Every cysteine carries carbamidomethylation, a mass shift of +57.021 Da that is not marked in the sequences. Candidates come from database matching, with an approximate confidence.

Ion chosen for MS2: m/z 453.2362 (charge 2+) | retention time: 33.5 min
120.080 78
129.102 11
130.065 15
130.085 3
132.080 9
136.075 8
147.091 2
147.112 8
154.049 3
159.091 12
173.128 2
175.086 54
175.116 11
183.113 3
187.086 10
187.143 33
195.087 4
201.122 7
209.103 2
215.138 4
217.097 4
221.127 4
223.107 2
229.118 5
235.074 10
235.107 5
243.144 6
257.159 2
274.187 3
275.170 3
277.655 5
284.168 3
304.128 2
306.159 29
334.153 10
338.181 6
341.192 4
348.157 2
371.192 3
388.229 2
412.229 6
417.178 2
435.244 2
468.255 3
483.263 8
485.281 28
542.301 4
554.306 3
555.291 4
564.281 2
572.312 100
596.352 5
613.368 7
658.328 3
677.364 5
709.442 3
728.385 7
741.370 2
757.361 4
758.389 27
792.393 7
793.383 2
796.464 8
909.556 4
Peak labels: 120.080 immonium F | 159.091 immonium W | 175.116 y1 | 243.144 y4²⁺ | 257.159 y2-NH3 | 274.187 y2 | 277.655 y5-H2O²⁺ | 306.159 a2 | 334.153 b2 | 388.229 y3 | 468.255 y4-NH3 | 485.281 y4 | 554.306 y5-H2O | 555.291 y5-NH3 | 572.312 y5 | 741.370 y6-NH3 | 758.389 y6
Candidate: FWSPNVR
Match confidence: almost certain
Modified residues: none
Monoisotopic mass: 904.4555 Da
Mass error: +2.5 ppm
Matched intensity: 51%
From protein: FANCD2 (fcd-2, Q9U2H4)
Protein's organism: Caenorhabditis elegans
Neutral mass: 904.458 Da
Order not shown by the fragments: none

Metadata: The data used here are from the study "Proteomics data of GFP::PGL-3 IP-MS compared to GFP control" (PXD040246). Taxon: Caenorhabditis elegans. Experimental condition: material: embryos; treatment: heat stress (26 °C); extract: GFP-Trap immunoprecipitation. Protease used: trypsin. Peptides were fragmented with HCD and the spectra were recorded on Orbitrap Exploris 480.